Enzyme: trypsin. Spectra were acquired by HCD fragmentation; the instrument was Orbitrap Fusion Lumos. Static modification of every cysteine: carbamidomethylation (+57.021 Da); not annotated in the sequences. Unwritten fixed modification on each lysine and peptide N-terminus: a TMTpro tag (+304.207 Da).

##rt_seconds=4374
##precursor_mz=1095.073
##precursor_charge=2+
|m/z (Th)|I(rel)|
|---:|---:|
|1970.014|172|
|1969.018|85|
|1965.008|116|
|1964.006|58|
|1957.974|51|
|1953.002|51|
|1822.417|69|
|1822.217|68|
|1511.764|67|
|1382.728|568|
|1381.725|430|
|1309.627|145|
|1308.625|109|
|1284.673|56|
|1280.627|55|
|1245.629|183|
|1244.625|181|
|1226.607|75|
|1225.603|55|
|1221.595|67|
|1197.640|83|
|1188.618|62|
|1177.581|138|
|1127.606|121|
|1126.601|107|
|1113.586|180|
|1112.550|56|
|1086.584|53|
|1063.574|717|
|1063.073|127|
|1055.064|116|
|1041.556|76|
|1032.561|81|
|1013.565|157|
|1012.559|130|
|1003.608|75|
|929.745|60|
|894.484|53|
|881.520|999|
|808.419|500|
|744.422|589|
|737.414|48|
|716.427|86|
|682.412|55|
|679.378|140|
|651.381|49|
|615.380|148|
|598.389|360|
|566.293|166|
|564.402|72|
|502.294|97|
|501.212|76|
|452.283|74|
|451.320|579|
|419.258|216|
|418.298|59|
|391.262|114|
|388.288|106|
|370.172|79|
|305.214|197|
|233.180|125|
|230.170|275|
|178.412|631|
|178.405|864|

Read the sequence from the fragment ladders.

Precursor record: m/z 1095.073 | charge 2+ | neutral mass 2188.131 Da.

y ions read from the C-terminal end; the starting point is water plus a proton (19.018):
y1 451.320: +432.302 = K(+304.21)
y2 598.389: +147.069 = F
y4 881.520: +283.131 = possibly P + W
y5 1012.559: +131.039 = M
y6 1126.601: +114.042 = N
y7 1197.640: +71.039 = A
y8 1284.673: +87.033 = S
y9 1381.725: +97.052 = P
How far from the last y ion to MH+? 807.41 = an unassigned stretch

b series, reading in from the N-terminus, initial value a proton (1.007):
b1 419.258: +418.251 = N with the terminal +304.21
b2 566.293: +147.035 = M(+15.99)
b3 679.378: +113.085 = L/I
b4 808.419: +129.041 = E
b? 1177.581: +369.162 = an unassigned stretch
b? 1308.625: +131.044 = M

What the steps support is NM(ox)LEPSANM{283.131}FK; they leave the rest open. I and L are not distinguished.

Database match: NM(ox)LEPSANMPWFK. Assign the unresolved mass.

283.131 = PW (calculated 283.132)
Whole peptide: calculated 2188.131 Da, measured 2188.131.

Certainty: 0.99
Peak annotations:
y1	451.320
y2	598.389
y4	881.520
y5	1012.559
y6	1126.601
y7	1197.640
y8	1284.673
y9	1381.725
b1	419.258
b2	566.293
b3	679.378
b4	808.419
b8	1177.581
b9	1308.625
b2-64	502.294
b3-64	615.380
b4-64	744.422
b8-64	1113.586
b9-64	1244.625
a1	391.262
a3	651.381
a9	1280.627
parent-64^2	1063.073
int PSAN	370.172
int PSANM	501.212
intact tag	305.214
y5 iso1	1013.565
y6 iso1	1127.606
b9-64 iso1	1245.629
b9 iso1	1309.627
y9 iso1	1382.728